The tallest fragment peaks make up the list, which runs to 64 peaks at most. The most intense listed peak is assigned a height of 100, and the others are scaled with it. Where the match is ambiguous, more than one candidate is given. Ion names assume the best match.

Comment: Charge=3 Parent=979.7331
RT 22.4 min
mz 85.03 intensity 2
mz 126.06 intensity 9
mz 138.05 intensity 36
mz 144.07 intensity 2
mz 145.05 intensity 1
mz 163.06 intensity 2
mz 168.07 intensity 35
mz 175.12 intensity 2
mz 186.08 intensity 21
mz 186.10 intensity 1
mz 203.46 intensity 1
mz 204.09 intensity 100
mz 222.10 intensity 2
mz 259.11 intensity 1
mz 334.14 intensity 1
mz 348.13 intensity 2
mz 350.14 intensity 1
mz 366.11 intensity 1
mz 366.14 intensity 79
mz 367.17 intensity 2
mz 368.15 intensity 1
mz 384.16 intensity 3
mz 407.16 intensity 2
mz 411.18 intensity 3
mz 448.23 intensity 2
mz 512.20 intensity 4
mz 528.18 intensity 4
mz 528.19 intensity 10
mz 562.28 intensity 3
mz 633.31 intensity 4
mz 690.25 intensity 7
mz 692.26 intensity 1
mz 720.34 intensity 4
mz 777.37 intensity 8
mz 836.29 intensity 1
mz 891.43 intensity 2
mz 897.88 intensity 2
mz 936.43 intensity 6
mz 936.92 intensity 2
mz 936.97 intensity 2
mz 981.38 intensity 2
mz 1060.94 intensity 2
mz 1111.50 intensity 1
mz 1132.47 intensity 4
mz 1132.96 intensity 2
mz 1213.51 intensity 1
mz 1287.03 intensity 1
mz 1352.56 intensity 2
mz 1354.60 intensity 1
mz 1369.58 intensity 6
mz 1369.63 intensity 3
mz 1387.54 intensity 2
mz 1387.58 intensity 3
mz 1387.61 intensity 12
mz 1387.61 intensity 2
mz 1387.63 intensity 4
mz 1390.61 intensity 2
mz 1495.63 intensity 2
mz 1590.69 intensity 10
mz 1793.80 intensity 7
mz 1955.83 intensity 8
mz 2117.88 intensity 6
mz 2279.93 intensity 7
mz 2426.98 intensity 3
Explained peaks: 175.12 -> y1 | 448.23 -> y3 | 562.28 -> y4 | 633.31 -> y5 | 720.34 -> y6 | 777.37 -> y7 | 1111.50 -> y10 | 334.14 -> b3 | 1213.51 -> b11 | 259.11 -> b2-H2O | 138.05 -> ox HexNAc fragment | 144.07 -> ox HexNAc fragment | 168.07 -> ox HexNAc-2H2O | 186.08 -> ox HexNAc-H2O | 204.09 -> ox HexNAc | 366.14 -> ox HexHexNAc | 512.20 -> ox HexHexNAcFuc | 528.19 -> ox Hex2HexNAc | 1387.61 -> Y0 | 1590.69 -> Y1 | 1793.80 -> Y2 | 1955.83 -> Y3 | 2117.88 -> Y4 | 2279.93 -> Y5
Putative peptide: EFGYNGSANC[Carbamidomethyl]IR plus an N-glycan near 1550 Da; its composition is open [0.90]

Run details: The sample derives from Schistosoma haematobium. Adult/egg ES from 72 h serum-free Basch culture, tegument by freeze/thaw/vortex, SEA by urea/SDS lysis; OFFGEL fractionation (24 fractions) or in-solution trypsin digest; C18 nanoLC, TripleTOF 5600 DDA (IDA, top 20). Recorded for this sample: run type: fraction series; strain: Egyptian strain; extract: OFFGEL fraction, trypsin digest; fraction: 10. Proteolysis was carried out with trypsin. Mass spectrometer used: TripleTOF 5600.